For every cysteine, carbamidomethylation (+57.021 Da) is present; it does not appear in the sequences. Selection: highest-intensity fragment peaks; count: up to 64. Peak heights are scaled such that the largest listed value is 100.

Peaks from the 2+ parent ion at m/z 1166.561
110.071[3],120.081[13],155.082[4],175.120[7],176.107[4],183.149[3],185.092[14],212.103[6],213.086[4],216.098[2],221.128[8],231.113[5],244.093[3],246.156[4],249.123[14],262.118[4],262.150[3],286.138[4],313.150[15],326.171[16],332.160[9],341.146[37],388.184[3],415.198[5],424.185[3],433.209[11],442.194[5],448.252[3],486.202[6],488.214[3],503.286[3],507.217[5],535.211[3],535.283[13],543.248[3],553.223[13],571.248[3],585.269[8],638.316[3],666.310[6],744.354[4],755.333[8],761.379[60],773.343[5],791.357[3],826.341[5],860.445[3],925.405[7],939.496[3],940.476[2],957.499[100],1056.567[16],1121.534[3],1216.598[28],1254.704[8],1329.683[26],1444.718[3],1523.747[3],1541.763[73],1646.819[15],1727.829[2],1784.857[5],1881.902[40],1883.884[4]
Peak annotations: immonium F at 120.081, internal-PG at 155.082, y1 at 175.120, internal-PD-CO at 185.092, internal-PGG at 212.103, internal-PD at 213.086, a2 at 221.128, b2-H2O at 231.113, internal-GGE at 244.093, b2 at 249.123, y2 at 262.150, internal-TPGG at 313.150, internal-PDI at 326.171, b3-H2O at 332.160, internal-PGGE at 341.146, b4-H2O at 433.209, y4 at 448.252, internal-PDIC at 486.202, internal-DICV at 488.214, y5 at 535.283, internal-PGGEPD at 553.223, internal-PDICV at 585.269, y7-NH3 at 744.354, y7 at 761.379, b8-H2O at 773.343, b8 at 791.357, y8 at 860.445, y9-H2O at 939.496, y9-NH3 at 940.476, y9 at 957.499, y10 at 1056.567, y11 at 1216.598, y12 at 1329.683, y13 at 1444.718, y14-H2O at 1523.747, y14 at 1541.763, y16 at 1727.829, y17 at 1784.857, y18 at 1881.902
Match: FTTTPGGEPDICVPVPESSVSR (confident, 99%)
Mods: only the fixed ones | Formula: C100H158N26O36S | Calculated mass: 2331.1053 Da | Matched intensity: 84% | Cleavages seen: 16 of 21 | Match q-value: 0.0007 | Precursor neutral mass: 2331.107 Da | Residues the ladder does not order: F1-T2, G7-E8, P16-E17, S19-V20

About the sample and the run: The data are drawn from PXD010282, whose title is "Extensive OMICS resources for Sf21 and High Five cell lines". The study covers Spodoptera frugiperda and Trichoplusia ni. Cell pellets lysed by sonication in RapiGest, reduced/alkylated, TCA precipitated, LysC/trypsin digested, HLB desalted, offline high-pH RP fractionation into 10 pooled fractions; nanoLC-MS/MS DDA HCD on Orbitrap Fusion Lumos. Experimental condition: strain: Sf21; material: cells; extract: tryptic peptides, high pH reversed-phase prefractionated; method: MaxQuant Andromeda peak list, HCD FTMS. Digestion was done with trypsin. Fragment peaks have been charge-reduced to 1+ wherever their charge could be determined.